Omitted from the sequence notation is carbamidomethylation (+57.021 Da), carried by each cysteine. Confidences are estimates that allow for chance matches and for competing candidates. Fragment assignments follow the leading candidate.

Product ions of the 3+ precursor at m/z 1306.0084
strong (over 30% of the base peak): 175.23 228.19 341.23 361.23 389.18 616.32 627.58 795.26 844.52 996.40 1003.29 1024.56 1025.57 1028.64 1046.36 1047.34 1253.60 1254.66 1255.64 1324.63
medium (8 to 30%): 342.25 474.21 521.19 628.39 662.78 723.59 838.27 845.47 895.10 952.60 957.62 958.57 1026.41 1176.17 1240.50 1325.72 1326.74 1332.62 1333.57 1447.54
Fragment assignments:
175.23,y1
228.19,b2
341.23,b3
361.23,y3
474.21,y4
616.32,b5
627.58,y13(2+)
662.78,y14(2+)
844.52,y8
845.47,y8 M+1
957.62,y9
1003.29,b18(2+)
1024.56,b9
1025.57,b9 M+1
1028.64,y10
1240.50,b22(2+)
1253.60,y13
1254.66,y13 M+1
1324.63,y14
1325.72,y14 M+1
1332.62,b24(2+)
Proposed peptides: {"LNLFQLSAHPGIVQEGYDETDEIAPGAALGSLLLSVR with a sodium ion in place of a proton (+21.982 Da) (unlocalised)": 0.40, "another sequence or form": 0.60}

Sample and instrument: Taxonomy: Salmonella phage SPN3US. The sample: material: cells; medium: M9CA medium with glucose. Cleavage enzyme: trypsin. Spectra from Orbitrap Fusion Lumos. Fragment m/z values are accurate only to about 0.5.